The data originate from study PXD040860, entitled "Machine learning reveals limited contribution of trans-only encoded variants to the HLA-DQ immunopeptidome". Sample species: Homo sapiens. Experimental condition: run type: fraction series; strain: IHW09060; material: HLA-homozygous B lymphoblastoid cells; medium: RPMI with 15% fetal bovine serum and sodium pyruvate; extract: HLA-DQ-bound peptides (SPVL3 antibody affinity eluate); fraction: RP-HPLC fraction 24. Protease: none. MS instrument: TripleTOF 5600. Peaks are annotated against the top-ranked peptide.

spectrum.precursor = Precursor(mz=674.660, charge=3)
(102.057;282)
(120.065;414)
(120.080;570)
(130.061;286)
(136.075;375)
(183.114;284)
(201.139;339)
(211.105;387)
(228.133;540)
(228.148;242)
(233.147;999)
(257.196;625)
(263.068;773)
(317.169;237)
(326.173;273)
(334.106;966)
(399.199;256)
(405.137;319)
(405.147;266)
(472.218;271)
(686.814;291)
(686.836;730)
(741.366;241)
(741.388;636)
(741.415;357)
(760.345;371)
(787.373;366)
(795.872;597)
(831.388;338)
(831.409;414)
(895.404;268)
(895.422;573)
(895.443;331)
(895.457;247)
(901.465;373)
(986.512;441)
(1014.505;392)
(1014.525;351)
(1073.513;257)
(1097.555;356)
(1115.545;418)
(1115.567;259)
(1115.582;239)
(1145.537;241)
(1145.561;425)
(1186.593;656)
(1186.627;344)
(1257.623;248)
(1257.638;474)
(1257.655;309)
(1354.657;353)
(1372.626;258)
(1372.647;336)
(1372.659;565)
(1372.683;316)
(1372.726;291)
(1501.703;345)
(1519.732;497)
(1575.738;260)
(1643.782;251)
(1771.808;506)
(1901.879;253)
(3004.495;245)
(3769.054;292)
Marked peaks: 120.065 y1, 233.147 y2, 228.133 b2, 472.218 b4, 741.388 b6, 1014.505 b8, 1115.545 b9, 1186.593 b10, 1257.623 b11, 1372.647 b12, 686.836 b12++, 1519.732 b13, 760.345 b13++, 795.872 b14++, 831.388 b15++, 895.404 b16++, 102.057 y1-H2O, 211.105 b2-NH3, 1097.555 b9-H2O, 1354.657 b12-H2O, 1501.703 b13-H2O, 787.373 b14-NH3++, 1643.782 b15-H2O, 1771.808 b16-H2O, 986.512 a8, 263.068 internal DM(ox), 334.106 internal ADM(ox), 405.147 internal AADM(ox)
Putative peptide: LNEDLRSWTAADM(ox)AAQIT [0.99]
PTMs: oxidation on M13
Formula: C85H136N24O31S
Backbone bonds with an ion: 13 of 17
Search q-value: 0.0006
Precursor neutral mass: 2020.958 Da
Order not shown by the fragments: L1-N2, E3-D4, L5-R6, S7-W8